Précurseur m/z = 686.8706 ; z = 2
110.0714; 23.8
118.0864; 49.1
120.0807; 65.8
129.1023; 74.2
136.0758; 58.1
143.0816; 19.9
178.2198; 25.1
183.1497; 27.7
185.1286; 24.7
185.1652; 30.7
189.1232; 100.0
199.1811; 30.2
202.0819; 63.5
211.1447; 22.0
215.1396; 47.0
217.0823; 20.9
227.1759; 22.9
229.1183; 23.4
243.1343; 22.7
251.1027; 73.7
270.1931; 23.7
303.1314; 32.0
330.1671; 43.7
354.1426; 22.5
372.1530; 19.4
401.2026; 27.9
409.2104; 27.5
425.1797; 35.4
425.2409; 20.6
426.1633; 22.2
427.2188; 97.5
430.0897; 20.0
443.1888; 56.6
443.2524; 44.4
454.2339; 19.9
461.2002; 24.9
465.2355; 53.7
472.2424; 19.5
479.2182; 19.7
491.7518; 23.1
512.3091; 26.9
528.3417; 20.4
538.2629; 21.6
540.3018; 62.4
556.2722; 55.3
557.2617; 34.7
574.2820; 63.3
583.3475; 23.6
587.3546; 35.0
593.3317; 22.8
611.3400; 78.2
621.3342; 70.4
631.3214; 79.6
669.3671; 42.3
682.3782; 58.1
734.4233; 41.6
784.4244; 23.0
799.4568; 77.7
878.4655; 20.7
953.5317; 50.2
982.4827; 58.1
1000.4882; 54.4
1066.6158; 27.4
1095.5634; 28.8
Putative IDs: {"SNTSALPISEIAAV": "very strong"}
Calculated monoisotopic mass: 1371.7246 Da
Precursor error: +1.5 ppm
Intensity explained: 43%
Organism: Homo sapiens
Neutral mass: 1371.727 Da
Residues whose order the peaks leave open: S1-N2, S4-A5, P7-I8, S9-E10, I11-A12
Explained peaks:
118.0864  y1
189.1232  y2
202.0819  b2
303.1314  b3
330.1671  int ISE
372.1530  b4-H2O
401.2026  int SEIA
427.2188  int PISE
443.1888  b5-H2O
443.2524  int ISEI
461.2002  b5
540.3018  int PISEI
556.2722  b6-H2O
557.2617  b6-NH3
574.2820  b6
611.3400  int PISEIA
784.4244  b8
799.4568  y8
982.4827  b10-H2O
1000.4882  b10
1095.5634  b11-H2O

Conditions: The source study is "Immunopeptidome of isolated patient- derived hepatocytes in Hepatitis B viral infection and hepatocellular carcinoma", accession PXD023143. In terms of species, the sample is from Homo sapiens. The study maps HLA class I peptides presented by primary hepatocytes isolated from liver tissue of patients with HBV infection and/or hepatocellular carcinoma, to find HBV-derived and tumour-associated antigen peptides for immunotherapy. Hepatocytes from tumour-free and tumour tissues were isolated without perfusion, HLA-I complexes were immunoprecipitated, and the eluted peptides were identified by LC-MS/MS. Conditions of this sample: extract: HLA-I bound peptides (immunoprecipitation). The analysis was done without digesting the sample with a protease. These are HCD spectra acquired on Orbitrap Fusion Lumos.